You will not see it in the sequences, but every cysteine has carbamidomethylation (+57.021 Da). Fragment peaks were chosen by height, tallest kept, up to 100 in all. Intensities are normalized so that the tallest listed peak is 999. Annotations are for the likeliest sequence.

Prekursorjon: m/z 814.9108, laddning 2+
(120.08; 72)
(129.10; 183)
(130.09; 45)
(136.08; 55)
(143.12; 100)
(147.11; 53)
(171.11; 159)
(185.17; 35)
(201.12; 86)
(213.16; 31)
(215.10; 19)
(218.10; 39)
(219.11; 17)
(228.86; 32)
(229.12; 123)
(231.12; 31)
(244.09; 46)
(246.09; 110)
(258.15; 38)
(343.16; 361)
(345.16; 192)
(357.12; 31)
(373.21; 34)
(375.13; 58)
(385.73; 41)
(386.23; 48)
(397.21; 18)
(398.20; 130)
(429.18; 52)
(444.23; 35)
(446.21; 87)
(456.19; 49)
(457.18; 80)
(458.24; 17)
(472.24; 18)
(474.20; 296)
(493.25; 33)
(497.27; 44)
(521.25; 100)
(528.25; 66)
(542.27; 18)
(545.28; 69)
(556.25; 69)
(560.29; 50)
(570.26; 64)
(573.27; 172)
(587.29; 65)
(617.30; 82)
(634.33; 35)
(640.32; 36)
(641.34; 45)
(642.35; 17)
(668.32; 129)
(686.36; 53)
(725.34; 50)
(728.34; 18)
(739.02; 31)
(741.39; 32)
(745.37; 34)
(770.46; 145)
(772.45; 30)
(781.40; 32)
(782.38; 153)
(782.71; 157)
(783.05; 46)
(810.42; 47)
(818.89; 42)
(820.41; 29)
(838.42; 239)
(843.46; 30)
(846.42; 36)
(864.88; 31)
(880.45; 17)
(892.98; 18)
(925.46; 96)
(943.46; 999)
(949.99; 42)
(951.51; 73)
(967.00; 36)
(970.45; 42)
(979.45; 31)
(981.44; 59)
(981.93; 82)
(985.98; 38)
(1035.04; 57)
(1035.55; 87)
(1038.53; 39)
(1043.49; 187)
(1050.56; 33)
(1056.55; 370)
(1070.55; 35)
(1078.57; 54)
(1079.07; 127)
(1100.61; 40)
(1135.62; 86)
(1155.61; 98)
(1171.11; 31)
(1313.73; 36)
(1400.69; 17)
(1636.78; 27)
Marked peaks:
560.29  y5
617.30  y6 +G
745.37  y7 +Q
846.42  y8 +T
943.46  y9 +P
472.24  y9^2
1056.55  y10 +I
1155.61  y11 +V
1400.69  y13 +NM
229.12  b2 +VE
343.16  b3 +N
474.20  b4 +M
573.27  b5 +V
686.36  b6 +I
258.15  y3-18
542.27  y5-18
728.34  y7-17
925.46  y9-18
1038.53  y10-18
456.19  b4-18
457.18  b4-17
556.25  b5-17
201.12  a2
446.21  a4
545.28  a5
143.12  internal GI-28
171.11  internal GI
185.17  internal VI-28
213.16  internal VI
218.10  internal NM-28
231.12  internal MV
244.09  internal EN
246.09  internal NM
345.16  internal NMV
357.12  internal ENM-18
375.13  internal ENM
458.24  internal NMVI
521.25  internal PTQGH
668.32  internal PTQGHF
120.08  Imm-F
Possible identities: {"VENMVIPTQGHFGIS": "firm, 99%"}
Modifications: none
Explained intensity: 56%
Backbone bonds with an ion: 9 of 14
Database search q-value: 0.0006
Source protein: Protein ERGIC-53 (Lman1, Q9D0F3)
Location: 241-255
Observed mass: 1627.807 Da
Residues the ladder does not order: V1-E2, H11-S15

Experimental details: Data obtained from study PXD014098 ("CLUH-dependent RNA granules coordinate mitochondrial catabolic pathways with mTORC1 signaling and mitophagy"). The biological material was derived from Mus musculus. Proteins extracted in 4% SDS, acetone precipitated, reduced/alkylated, LysC/trypsin digested, SDB-RPS StageTip desalted; Easy nLC 1000 with 50 cm C18 column, 240 min gradient, Q Exactive Plus DDA top10 HCD; MaxQuant LFQ. Sample conditions: material: primary hepatocytes; genotype: liver-specific Cluh knockout. The digest was prepared with trypsin. These are HCD spectra.